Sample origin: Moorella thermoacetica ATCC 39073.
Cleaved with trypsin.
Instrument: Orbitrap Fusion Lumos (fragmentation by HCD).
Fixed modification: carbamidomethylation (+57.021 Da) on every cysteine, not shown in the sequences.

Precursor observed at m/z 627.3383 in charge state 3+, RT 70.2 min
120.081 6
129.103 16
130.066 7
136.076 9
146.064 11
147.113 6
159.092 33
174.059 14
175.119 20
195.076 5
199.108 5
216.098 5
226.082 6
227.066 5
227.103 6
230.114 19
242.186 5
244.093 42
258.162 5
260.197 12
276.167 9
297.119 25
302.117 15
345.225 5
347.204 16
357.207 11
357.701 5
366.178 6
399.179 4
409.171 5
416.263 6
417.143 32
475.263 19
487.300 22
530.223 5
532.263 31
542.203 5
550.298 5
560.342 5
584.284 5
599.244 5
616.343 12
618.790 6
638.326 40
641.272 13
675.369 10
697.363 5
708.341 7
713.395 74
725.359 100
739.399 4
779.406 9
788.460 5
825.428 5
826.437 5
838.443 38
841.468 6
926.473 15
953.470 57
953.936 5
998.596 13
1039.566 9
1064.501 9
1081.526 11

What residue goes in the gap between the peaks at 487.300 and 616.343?
A difference of 129.043 is observed; it matches glutamate (E), residue mass 129.043.

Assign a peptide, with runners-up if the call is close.
TQLLDHAFLQPEAAVAR
Probability correct: 99%

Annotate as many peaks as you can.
{"120.081": "immonium F", "175.119": "y1", "230.114": "b2", "345.225": "y3", "366.178": "LDH internal", "416.263": "y4", "487.300": "y5", "616.343": "y6", "697.363": "b12++", "713.395": "y7", "779.406": "b7", "926.473": "b8", "1039.566": "b9"}

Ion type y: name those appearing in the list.
y1, y3, y4, y5, y6 and y7.